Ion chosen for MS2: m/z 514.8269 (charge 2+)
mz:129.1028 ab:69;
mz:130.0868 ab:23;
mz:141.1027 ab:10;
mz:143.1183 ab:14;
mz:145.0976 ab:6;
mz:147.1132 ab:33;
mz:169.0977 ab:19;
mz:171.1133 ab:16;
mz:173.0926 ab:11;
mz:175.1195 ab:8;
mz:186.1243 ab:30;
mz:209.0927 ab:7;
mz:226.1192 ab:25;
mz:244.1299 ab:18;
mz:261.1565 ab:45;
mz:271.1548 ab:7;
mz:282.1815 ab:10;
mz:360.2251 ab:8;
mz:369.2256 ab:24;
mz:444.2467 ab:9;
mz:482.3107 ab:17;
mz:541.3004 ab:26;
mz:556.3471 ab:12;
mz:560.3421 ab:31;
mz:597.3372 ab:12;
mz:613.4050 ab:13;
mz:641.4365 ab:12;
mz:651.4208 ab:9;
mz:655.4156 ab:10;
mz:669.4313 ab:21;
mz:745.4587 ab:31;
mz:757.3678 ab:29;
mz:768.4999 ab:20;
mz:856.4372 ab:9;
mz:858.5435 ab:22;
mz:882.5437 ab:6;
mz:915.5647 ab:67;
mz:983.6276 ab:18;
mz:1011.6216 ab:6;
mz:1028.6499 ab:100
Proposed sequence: LGLK(+57.02)SLVNK, high
Theoretical neutral mass: 1027.6390 Da; Bond coverage: 8 of 8; Order not shown by the fragments: none
Ion assignments:
mz:129.1028 ab:69 = y1-18;
mz:130.0868 ab:23 = y1-17;
mz:141.1027 ab:10 = n/a;
mz:143.1183 ab:14 = a2;
mz:145.0976 ab:6 = n/a;
mz:147.1132 ab:33 = y1;
mz:169.0977 ab:19 = n/a;
mz:171.1133 ab:16 = b2;
mz:173.0926 ab:11 = n/a;
mz:175.1195 ab:8 = n/a;
mz:186.1243 ab:30 = n/a;
mz:209.0927 ab:7 = n/a;
mz:226.1192 ab:25 = n/a;
mz:244.1299 ab:18 = y2-17;
mz:261.1565 ab:45 = y2;
mz:271.1548 ab:7 = n/a;
mz:282.1815 ab:10 = n/a;
mz:360.2251 ab:8 = y3;
mz:369.2256 ab:24 = n/a;
mz:444.2467 ab:9 = n/a;
mz:482.3107 ab:17 = n/a;
mz:541.3004 ab:26 = n/a;
mz:556.3471 ab:12 = b5;
mz:560.3421 ab:31 = y5;
mz:597.3372 ab:12 = n/a;
mz:613.4050 ab:13 = n/a;
mz:641.4365 ab:12 = a6;
mz:651.4208 ab:9 = b6-18;
mz:655.4156 ab:10 = n/a;
mz:669.4313 ab:21 = b6;
mz:745.4587 ab:31 = y6;
mz:757.3678 ab:29 = n/a;
mz:768.4999 ab:20 = b7;
mz:856.4372 ab:9 = n/a;
mz:858.5435 ab:22 = y7;
mz:882.5437 ab:6 = b8;
mz:915.5647 ab:67 = y8;
mz:983.6276 ab:18 = n/a;
mz:1011.6216 ab:6 = n/a;
mz:1028.6499 ab:100 = precursor

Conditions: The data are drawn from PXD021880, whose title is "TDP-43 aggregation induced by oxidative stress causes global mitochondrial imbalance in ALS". The sample was obtained from Mus musculus. Digestion was done with trypsin. The experiment used Q Exactive HF as its mass spectrometer. The software merged each recognised isotope cluster into one peak at charge 1.